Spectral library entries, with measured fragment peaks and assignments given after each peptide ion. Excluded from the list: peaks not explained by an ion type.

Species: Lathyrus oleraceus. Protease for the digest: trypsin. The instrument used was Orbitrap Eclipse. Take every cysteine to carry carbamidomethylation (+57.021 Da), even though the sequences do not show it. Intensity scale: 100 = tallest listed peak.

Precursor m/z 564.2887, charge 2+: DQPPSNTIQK
84.08:4 Imm-K-NH3,86.10:4 Imm-L/I,88.04:4 a1,129.10:9 y1-H2O
130.09:4 y1-NH3,147.11:8 y1,226.08:6 b2-H2O,227.07:11 b2-NH3
244.09:21 b2,257.16:2 y2-H2O,258.15:4 y2-NH3,275.17:4 y2
394.22:12 y7++,400.18:2 int(PSNT),442.75:100 y8++,497.24:5 int(PPSNT)
610.32:9 int(PPSNTI),690.38:7 y6,787.43:32 y7,866.47:4 y8-H2O
884.48:71 y8
Probability correct: 0.99

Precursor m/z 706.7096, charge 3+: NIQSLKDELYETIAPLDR
136.08:33 Imm-Y,175.12:20 y1,187.14:8 int(TI-CO),200.14:47 a2
215.14:3 int(TI),228.13:10 b2,250.65:9 y4++,265.12:4 int(YE-CO)
293.11:7 int(YE),326.17:3 int(PLD),356.19:8 b3,376.15:7 int(YET-H2O)
394.16:3 int(YET),403.23:3 y3,425.22:4 b4-H2O,443.23:5 b4
483.26:8 y4-NH3,486.26:4 int(LKDE),500.28:77 y4,521.28:3 b9++
538.30:7 b5-H2O,554.30:5 y5-NH3,556.31:3 b5,571.32:100 y5
602.82:3 b10++,667.34:3 b11++,684.41:42 b6,708.86:6 b12-H2O++
717.86:3 b12++,781.91:3 y13++,785.45:52 y7,799.43:4 b7
849.43:4 b15-H2O++,896.48:11 y8-H2O,914.49:35 y8,928.48:28 b8
936.99:8 y16-H2O++,937.49:11 y16-NH3++,946.00:5 y16++,1013.56:4 a9
1024.54:4 b9-NH3,1041.56:38 b9,1059.55:5 y9-H2O,1077.56:17 y9
1204.62:9 b10,1333.66:4 b11,1416.70:10 b12-H2O,1434.71:8 b12
Probability correct: 0.99

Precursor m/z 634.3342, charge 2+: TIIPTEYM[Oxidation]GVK
102.05:4 Imm-E,129.10:41 y1-H2O,130.09:7 y1-NH3,136.08:41 Imm-Y
147.11:12 y1,187.14:100 a2,215.14:62 b2,438.73:10 y8-CH4SO++
470.73:49 y8++,527.27:9 y9++,549.30:5 y5-CH4SO,613.30:8 y5
742.34:11 y6,843.39:18 y7,876.44:60 y8-CH4SO,922.43:5 y8-H2O
940.44:95 y8,989.53:11 y9-CH4SO,1053.52:14 y9
Probability correct: 0.99

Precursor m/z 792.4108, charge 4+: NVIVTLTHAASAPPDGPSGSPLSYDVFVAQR
120.08:13 Imm-F,136.08:24 Imm-Y,141.10:10 int(AP-CO),169.10:12 int(AP)
175.12:13 y1,183.15:18 int(PL-CO),186.12:100 a2,211.14:9 int(PL)
214.12:38 b2,280.17:8 int(SPL-H2O),298.18:11 int(SPL),303.18:11 y2
310.14:15 int(PPD),327.20:29 b3,366.13:12 int(SYD),367.16:12 int(PPDG)
374.22:41 y3,426.27:7 b4,473.28:36 y4,545.31:7 b11-H2O++
551.25:9 int(PPDGPS),576.27:15 int(PLSYD),620.35:83 y5,647.84:29 y11++
719.42:49 y6,811.91:8 y15++,834.45:75 y7,878.50:8 b8
946.46:13 y18++,949.54:22 b9,985.98:12 y19-H2O++,994.99:46 y19++
997.51:49 y8,1020.58:28 b10,1084.54:79 y9,1089.60:20 b11-H2O
1107.61:19 b11,1160.64:72 b12-H2O,1178.65:51 b12,1197.62:18 y10
1294.68:89 y11,1381.71:8 y12,1438.73:8 y13
Probability correct: 0.99

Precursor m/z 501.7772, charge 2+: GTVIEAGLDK
84.04:3 Imm-E-H2O,84.08:7 Imm-K-NH3,86.10:21 Imm-L/I,129.10:14 y1-H2O
130.09:6 y1-NH3,131.08:17 a2,141.07:7 b2-H2O,147.11:10 y1
159.08:9 b2,185.16:26 int(VI-CO),213.16:7 int(VI),215.14:5 int(IE-CO)
240.13:58 b3-H2O,243.13:6 int(IE),244.13:3 y2-H2O,258.11:3 int(EAG)
258.14:3 b3,262.14:22 y2,286.14:3 int(GLD),314.17:2 int(IEA)
357.18:6 int(AGLD),371.19:6 int(IEAG),373.21:3 y7++,375.22:7 y3
432.25:23 y4,492.77:4 p-H2O++,614.31:20 y6-H2O,632.33:89 y6
745.41:100 y7,844.48:27 y8
Probability correct: 0.99

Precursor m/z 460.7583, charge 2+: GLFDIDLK
84.08:5 Imm-K-NH3,86.10:48 Imm-L/I,120.08:58 Imm-F,129.10:10 y1-H2O
130.09:5 y1-NH3,143.12:100 a2,147.11:13 y1,171.11:8 b2
201.12:7 int(DI-CO),229.12:6 int(DI),235.11:7 int(FD-CO),242.19:4 y2-H2O
260.20:37 y2,263.10:14 int(FD),342.20:1 int(IDL),344.15:15 int(DID)
357.21:2 y3-H2O,375.22:15 y3,375.71:2 y6++,376.19:5 int(LFD)
457.23:2 int(DIDL),470.30:1 y4-H2O,488.31:22 y4,491.22:25 int(FDID)
585.33:1 y5-H2O,603.34:31 y5,732.40:2 y6-H2O,750.40:50 y6
Probability correct: 0.99